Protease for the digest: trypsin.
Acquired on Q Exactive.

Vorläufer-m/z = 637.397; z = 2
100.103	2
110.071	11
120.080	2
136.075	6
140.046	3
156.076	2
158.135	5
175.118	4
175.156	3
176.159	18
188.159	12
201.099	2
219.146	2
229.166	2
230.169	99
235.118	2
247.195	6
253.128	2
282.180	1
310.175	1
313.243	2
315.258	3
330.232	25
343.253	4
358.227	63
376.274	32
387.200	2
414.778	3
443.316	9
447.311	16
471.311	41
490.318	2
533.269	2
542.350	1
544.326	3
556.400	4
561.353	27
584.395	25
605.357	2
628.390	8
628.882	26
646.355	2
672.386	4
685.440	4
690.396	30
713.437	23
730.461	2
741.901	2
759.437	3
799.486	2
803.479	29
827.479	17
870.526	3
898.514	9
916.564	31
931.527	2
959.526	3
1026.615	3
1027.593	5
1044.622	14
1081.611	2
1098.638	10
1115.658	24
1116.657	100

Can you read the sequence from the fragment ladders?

The precursor m/z of 637.397 at charge 2+ translates to a neutral mass of 1272.779 Da.

y fragments, read from the C-terminus, starting with one water and one proton (19.018):
y1 376.274: +357.256 = K(+229.16)
y2 447.311: +71.037 = A
y3 561.353: +114.042 = N
y4 690.396: +129.043 = E
y5 803.479: +113.083 = L/I
y6 916.564: +113.085 = L/I
The gap from the last y ion to the whole peptide (MH+) is 357.22, which corresponds to Q with the terminal +229.16

The b series goes from the N-terminus, and its starting value is a proton (1.007):
b1 358.227: +357.220 = Q with the terminal +229.16
b2 471.311: +113.084 = L/I
b3 584.395: +113.084 = L/I
b4 713.437: +129.042 = E
b5 827.479: +114.042 = N
b6 898.514: +71.035 = A
Step from the last b ion to MH+ less water: 357.26 = K(+229.16)

Match = [TMT6plex]-QLLENAK[TMT6plex], mass (calc.) = 1272.781 Da. The ladders do not distinguish L from I.

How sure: high, 99%
Fragment annotation: y(1)+ at 376.274, y(2)+ at 447.311, y(3)+ at 561.353, y(4)+ at 690.396, y(5)+ at 803.479, y(6)+ at 916.564, b(1)+ at 358.227, b(2)+ at 471.311, b(3)+ at 584.395, b(4)+ at 713.437, b(5)+ at 827.479, b(6)+ at 898.514, y(3)-NH3+ at 544.326, y(4)-H2O+ at 672.386, a(1)+ at 330.232, a(2)+ at 443.316, a(3)+ at 556.400, a(4)+ at 685.440, a(5)+ at 799.486, a(6)+ at 870.526, parent-H2O++ at 628.390, parent-NH3++ at 628.882, tag ion at 230.169